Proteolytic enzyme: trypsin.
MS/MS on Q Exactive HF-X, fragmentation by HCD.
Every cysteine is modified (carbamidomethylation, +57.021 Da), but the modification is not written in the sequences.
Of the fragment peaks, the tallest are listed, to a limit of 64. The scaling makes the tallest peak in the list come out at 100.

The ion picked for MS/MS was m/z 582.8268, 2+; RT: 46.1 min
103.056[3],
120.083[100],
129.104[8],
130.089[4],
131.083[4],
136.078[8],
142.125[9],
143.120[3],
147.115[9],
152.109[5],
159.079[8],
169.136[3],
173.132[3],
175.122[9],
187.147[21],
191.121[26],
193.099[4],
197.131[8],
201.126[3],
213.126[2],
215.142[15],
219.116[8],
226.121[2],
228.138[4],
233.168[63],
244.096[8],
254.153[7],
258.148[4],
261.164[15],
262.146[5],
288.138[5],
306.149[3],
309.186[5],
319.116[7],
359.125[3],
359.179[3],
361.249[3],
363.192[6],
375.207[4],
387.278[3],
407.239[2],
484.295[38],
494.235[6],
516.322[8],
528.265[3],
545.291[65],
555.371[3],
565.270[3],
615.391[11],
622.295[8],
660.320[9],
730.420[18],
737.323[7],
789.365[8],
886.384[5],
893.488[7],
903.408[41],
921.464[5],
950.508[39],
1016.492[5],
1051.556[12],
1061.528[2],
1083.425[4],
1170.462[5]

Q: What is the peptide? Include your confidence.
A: LTGYDVELVR, 0.99

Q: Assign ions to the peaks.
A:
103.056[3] n/a,
120.083[100] n/a,
129.104[8] n/a,
130.089[4] n/a,
131.083[4] n/a,
136.078[8] imm(Y),
142.125[9] n/a,
143.120[3] n/a,
147.115[9] n/a,
152.109[5] n/a,
159.079[8] n/a,
169.136[3] n/a,
173.132[3] n/a,
175.122[9] y1,
187.147[21] a2,
191.121[26] n/a,
193.099[4] n/a,
197.131[8] b2-H2O,
201.126[3] n/a,
213.126[2] n/a,
215.142[15] b2,
219.116[8] n/a,
226.121[2] n/a,
228.138[4] n/a,
233.168[63] n/a,
244.096[8] n/a,
254.153[7] b3-H2O,
258.148[4] n/a,
261.164[15] n/a,
262.146[5] n/a,
288.138[5] n/a,
306.149[3] n/a,
309.186[5] n/a,
319.116[7] n/a,
359.125[3] n/a,
359.179[3] n/a,
361.249[3] n/a,
363.192[6] n/a,
375.207[4] n/a,
387.278[3] y3,
407.239[2] n/a,
484.295[38] n/a,
494.235[6] n/a,
516.322[8] y4,
528.265[3] n/a,
545.291[65] n/a,
555.371[3] n/a,
565.270[3] n/a,
615.391[11] y5,
622.295[8] n/a,
660.320[9] n/a,
730.420[18] y6,
737.323[7] n/a,
789.365[8] n/a,
886.384[5] n/a,
893.488[7] y7,
903.408[41] n/a,
921.464[5] n/a,
950.508[39] y8,
1016.492[5] n/a,
1051.556[12] y9,
1061.528[2] n/a,
1083.425[4] n/a,
1170.462[5] n/a
Further peaks fit a co-eluting peptide: FLNEDPWSR/2 at m/z 582.29, with 261.164 is b2; 375.207 is b3; 545.291 is y4; 660.320 is y5; 789.365 is y6; 903.408 is y7; 1016.492 is y8